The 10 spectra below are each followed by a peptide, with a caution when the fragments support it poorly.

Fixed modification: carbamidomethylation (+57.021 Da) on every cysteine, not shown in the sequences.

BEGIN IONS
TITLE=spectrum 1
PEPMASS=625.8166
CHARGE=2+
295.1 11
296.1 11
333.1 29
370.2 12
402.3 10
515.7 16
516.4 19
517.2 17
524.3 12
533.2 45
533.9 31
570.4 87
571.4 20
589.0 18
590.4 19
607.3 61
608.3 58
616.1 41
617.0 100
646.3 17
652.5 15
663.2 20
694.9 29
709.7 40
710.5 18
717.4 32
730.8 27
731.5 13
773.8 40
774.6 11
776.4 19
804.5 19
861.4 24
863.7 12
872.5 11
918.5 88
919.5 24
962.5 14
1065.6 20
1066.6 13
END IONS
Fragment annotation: 333.1 (b(3)); 402.3 (y(3)); 533.2 (y(10)(2+)); 570.4 (y(5)); 571.4 (y(5)+i); 617.0 (precursor-H2O(2+)); 663.2 (b(7)-H2O); 717.4 (y(6)); 804.5 (y(7)); 861.4 (y(8)); 918.5 (y(9)); 919.5 (y(9)+i); 1065.6 (y(10)); 1066.6 (y(10)+i)
Peptide matches: {"NAFGGSFPAQVR": "almost certain, 99%"}
Modified residues: none | Measured neutral mass: 1249.619 Da

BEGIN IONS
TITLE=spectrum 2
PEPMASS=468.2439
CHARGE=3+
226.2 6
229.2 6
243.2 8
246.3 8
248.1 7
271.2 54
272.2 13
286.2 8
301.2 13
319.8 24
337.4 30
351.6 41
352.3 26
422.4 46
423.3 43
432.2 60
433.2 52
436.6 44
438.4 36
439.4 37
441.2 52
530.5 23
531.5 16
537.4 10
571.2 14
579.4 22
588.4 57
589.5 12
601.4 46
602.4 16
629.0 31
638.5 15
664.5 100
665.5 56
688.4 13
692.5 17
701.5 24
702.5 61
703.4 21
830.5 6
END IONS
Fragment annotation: 246.3 (y(2)); 271.2 (b(2)-H2O); 301.2 (y(5)(2+)); 351.6 (b(6)(2+) or y(6)(2+)); 530.5 (y(4)); 579.4 (b(10)(2+)); 588.4 (b(5)); 589.5 (b(5)+i); 601.4 (y(5)); 602.4 (y(5)+i); 629.0 (b(11)(2+)); 701.5 (b(6)); 702.5 (y(6)); 703.4 (y(6)+i)
Peptide matches: {"CKELGITAM(+15.99)HVK": "almost certain, 98%"}
Modified residues: oxidation on M9 | Measured neutral mass: 1401.710 Da

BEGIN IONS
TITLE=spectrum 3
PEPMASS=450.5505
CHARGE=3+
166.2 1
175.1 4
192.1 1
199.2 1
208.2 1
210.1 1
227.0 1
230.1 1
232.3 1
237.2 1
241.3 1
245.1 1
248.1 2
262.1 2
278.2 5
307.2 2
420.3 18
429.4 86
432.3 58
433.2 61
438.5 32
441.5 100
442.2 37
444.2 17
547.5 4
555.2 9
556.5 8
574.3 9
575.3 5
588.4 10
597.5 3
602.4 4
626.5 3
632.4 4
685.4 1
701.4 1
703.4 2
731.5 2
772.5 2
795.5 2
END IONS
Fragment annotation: 175.1 (y(1)); 278.2 (y(4)(2+)); 444.2 (precursor-H2O(3+)); 555.2 (y(4)); 588.4 (b(10)(2+) or y(10)-H2O(2+)); 597.5 (y(10)(2+)); 632.4 (b(6)); 795.5 (b(7))
Peptide matches: {"RVTAM(+15.99)GYHQDR": "highly likely, 90%"}
Modified residues: oxidation on M5 | Measured neutral mass: 1348.630 Da

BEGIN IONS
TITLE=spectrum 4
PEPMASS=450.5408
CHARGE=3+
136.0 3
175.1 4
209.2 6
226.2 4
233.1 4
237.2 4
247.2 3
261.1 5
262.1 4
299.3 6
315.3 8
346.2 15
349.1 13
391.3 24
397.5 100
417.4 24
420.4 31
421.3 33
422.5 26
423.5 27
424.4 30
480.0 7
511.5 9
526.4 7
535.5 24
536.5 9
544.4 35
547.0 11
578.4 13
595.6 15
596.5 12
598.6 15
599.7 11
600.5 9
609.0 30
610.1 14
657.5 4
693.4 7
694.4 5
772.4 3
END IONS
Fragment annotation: 136.0 (imm Y); 175.1 (y(1)); 209.2 (a(2)); 237.2 (b(2)); 349.1 (y(3)); 544.4 (b(9)(2+)); 578.4 (y(5)); 657.5 (b(5)); 693.4 (y(6)); 772.4 (b(6))
Peptide matches: {"HVKYEDDNSSR": "almost certain, 99%"}
Modified residues: none | Measured neutral mass: 1348.601 Da

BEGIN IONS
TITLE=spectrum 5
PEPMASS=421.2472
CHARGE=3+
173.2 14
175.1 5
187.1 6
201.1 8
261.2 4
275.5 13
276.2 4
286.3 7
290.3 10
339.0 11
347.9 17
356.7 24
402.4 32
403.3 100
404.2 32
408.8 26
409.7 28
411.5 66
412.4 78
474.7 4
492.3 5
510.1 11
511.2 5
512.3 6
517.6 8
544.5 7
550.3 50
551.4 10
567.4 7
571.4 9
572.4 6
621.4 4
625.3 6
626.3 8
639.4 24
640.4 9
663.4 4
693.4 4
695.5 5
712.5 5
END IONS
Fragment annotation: 175.1 (y(1)); 290.3 (y(2)); 347.9 (b(7)-H2O(2+)); 356.7 (b(7)(2+)); 402.4 (y(7)-H2O(2+)); 403.3 (y(3)); 404.2 (y(3)+i); 411.5 (y(7)(2+)); 512.3 (b(5)); 544.5 (b(10)(2+)); 550.3 (y(4)); 551.4 (y(4)+i); 567.4 (y(10)(2+)); 663.4 (y(5)); 712.5 (b(7))
Peptide matches: {"KKPSASIFLDR": "almost certain, 99%"}
Modified residues: none | Measured neutral mass: 1260.720 Da

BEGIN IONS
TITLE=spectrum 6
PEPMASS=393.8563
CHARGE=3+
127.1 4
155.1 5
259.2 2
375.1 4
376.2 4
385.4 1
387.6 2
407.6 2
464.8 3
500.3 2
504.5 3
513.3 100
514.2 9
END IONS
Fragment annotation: 127.1 (a(2)); 155.1 (b(2)); 375.1 (y(9)(3+)); 464.8 (y(7)(2+)); 504.5 (y(8)-H2O(2+)); 513.3 (y(8)(2+))
Peptide matches: {"GPPDSDHIWR": "highly likely, 90%"}
Modified residues: none | Measured neutral mass: 1178.547 Da

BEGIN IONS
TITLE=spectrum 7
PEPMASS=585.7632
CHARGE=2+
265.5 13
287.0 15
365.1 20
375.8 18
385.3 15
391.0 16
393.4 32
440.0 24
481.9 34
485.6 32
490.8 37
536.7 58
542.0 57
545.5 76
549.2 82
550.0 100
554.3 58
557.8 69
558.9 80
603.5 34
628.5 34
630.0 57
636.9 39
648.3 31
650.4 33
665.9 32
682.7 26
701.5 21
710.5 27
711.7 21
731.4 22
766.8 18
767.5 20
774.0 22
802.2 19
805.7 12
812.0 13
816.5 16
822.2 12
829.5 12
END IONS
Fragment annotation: no ion series assigned
Peptide matches: no reliable match
Measured neutral mass: 1169.512 Da

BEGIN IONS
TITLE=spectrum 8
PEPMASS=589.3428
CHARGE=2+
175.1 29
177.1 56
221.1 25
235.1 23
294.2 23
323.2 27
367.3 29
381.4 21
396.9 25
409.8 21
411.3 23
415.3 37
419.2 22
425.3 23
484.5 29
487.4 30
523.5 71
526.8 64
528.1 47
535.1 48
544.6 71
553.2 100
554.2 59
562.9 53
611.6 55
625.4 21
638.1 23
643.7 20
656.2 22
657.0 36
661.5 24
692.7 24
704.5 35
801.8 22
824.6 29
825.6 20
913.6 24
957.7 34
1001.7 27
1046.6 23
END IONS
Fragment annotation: no ion series assigned
Peptide matches: no peptide assigned
Measured neutral mass: 1176.671 Da

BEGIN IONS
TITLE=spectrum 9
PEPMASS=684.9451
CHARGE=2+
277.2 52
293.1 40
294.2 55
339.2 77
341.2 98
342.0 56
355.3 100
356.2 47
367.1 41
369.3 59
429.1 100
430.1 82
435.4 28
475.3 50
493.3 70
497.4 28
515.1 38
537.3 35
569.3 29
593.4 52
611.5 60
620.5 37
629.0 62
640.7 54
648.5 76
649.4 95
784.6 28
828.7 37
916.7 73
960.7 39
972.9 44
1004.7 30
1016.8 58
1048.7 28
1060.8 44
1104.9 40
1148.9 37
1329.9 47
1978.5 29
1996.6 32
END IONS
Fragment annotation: no ion series assigned
Peptide matches: unknown
Measured neutral mass: 1367.876 Da

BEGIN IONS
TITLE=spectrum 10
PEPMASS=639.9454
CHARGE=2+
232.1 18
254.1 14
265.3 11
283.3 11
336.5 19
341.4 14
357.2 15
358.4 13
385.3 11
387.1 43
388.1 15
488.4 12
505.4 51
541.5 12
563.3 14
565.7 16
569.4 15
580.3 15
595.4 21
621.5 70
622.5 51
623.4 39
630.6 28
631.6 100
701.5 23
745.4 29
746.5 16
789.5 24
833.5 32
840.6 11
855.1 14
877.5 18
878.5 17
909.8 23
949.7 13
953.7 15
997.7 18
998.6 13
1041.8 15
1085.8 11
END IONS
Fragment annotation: no ion series assigned
Peptide matches: no confident match
Measured neutral mass: 1277.876 Da

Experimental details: The biological source of the sample is Arabidopsis thaliana. The protease here was trypsin. The experiment used LTQ Orbitrap Velos as its mass spectrometer. Fragments were measured at unit resolution, so match them within 0.5 m/z.